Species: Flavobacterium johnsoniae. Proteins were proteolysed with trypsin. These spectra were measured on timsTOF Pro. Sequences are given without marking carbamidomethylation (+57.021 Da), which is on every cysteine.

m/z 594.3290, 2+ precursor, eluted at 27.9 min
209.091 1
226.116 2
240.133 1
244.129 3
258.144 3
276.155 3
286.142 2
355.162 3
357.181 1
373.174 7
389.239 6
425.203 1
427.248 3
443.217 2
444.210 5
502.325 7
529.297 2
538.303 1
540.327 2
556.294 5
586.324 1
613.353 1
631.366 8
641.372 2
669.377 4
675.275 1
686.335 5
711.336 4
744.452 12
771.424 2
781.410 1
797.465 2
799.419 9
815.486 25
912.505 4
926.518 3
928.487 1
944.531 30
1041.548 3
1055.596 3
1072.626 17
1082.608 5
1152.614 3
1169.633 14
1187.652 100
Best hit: DKEALEIIEK
Confidence: 99%
Could also be: none close
Error: -0.9 ppm | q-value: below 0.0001 | Source protein: YaiO beta-barrel domain-containing protein (Fjoh_3923, A5FCY8) | Location: 142-151 | Taxon: Flavobacterium johnsoniae | Measured neutral mass: 1186.643 Da
Annotated peaks: 276.155 [y2], 389.239 [y3], 502.325 [y4], 631.366 [y5], 744.452 [y6], 815.486 [y7], 944.531 [y8], 1072.626 [y9], 244.129 [b2], 373.174 [b3], 444.210 [b4], 686.335 [b6], 799.419 [b7], 912.505 [b8], 1041.548 [b9], 258.144 [y2-H2O], 613.353 [y5-H2O], 926.518 [y8-H2O], 1055.596 [y9-NH3], 226.116 [b2-H2O], 355.162 [b3-H2O], 781.410 [b7-H2O], 771.424 [a7], 1187.652 [parent], 443.217 [int EALE]